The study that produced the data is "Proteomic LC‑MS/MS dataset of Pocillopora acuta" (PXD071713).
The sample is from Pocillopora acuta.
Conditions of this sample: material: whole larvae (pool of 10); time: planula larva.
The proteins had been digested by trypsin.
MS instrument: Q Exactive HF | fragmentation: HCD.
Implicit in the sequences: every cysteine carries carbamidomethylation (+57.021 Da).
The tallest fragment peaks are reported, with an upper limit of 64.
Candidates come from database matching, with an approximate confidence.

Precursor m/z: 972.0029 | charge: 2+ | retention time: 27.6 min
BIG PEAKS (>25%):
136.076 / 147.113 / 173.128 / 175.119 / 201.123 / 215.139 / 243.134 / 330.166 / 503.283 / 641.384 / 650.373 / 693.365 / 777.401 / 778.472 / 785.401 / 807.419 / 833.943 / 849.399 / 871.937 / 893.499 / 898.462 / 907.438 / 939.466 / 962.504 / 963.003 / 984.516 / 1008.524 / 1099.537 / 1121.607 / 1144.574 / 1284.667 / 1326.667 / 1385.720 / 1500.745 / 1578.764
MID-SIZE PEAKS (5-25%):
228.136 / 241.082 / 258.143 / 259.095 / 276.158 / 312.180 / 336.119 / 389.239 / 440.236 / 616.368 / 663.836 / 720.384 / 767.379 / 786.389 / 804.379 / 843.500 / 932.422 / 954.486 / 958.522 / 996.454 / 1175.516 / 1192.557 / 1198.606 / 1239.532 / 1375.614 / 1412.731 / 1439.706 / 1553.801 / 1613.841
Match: TVELDTYLDDKPIQHR
P(correct): 90%
Lower-ranked matches: -
Elemental formula: C85H135N23O29
Monoisotopic mass: 1941.9796 Da
Backbone bonds with an ion: 13 of 15
Stretches of unproven order: T1-V2, P12-I13
Matched peaks:
175.119: y1 +R
312.180: y2 +H
440.236: y3 +Q
650.373: y5 +PI
778.472: y6 +K
893.499: y7 +D
1008.524: y8 +D
1121.607: y9 +L
1284.667: y10 +Y
1385.720: y11 +T
693.365: y11 2+
1500.745: y12 +D
1613.841: y13 +L
807.419: y13 2+
871.937: y14 2+ +E
201.123: b2 +TV
330.166: b3 +E
804.379: b7-H2O
173.128: a2
215.139: int EL-CO
243.134: int EL
136.076: imm(Y)